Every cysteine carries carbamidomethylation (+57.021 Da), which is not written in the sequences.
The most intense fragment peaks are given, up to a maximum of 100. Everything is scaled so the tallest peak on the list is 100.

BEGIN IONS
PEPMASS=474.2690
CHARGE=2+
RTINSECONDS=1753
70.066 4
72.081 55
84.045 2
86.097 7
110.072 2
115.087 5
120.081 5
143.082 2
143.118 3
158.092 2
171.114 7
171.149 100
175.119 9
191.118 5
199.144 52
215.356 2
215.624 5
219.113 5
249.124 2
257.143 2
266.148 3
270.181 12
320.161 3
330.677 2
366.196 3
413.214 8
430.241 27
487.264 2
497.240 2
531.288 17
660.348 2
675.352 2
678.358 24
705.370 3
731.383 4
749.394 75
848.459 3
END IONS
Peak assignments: 175.119: y1 +R, 430.241: y4 +PAS, 215.624: y4 2+, 531.288: y5 +T, 266.148: y5 2+, 678.358: y6 +F, 749.394: y7 +A, 848.459: y8 +V, 199.144: b2 +VV, 270.181: b3 +A, 158.092: y1-NH3, 413.214: y4-NH3, 257.143: y5-H2O 2+, 660.348: y6-H2O, 330.677: y6-H2O 2+, 731.383: y7-H2O, 366.196: y7-H2O 2+, 171.149: a2, 143.118: VA-CO internal, 171.114: VA internal, 191.118: AF-CO internal, 219.113: AF internal, 249.124: FT internal, 320.161: AFT internal, 70.066: imm P, 72.081: imm V, 120.081: imm F
Hits:
#1 VVAFTPASR [0.99]
Modifications: none
Molecular formula: C43H70N12O12
Precursor error: -0.2 ppm
Bond coverage: 6 of 8
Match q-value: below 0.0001
Species: Frankia alni

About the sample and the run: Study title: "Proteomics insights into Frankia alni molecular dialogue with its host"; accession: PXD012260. Derived from Frankia alni ACN14a. Experimental condition: strain: ACN14a. Protease used: trypsin. For these measurements the instrument was Q Exactive.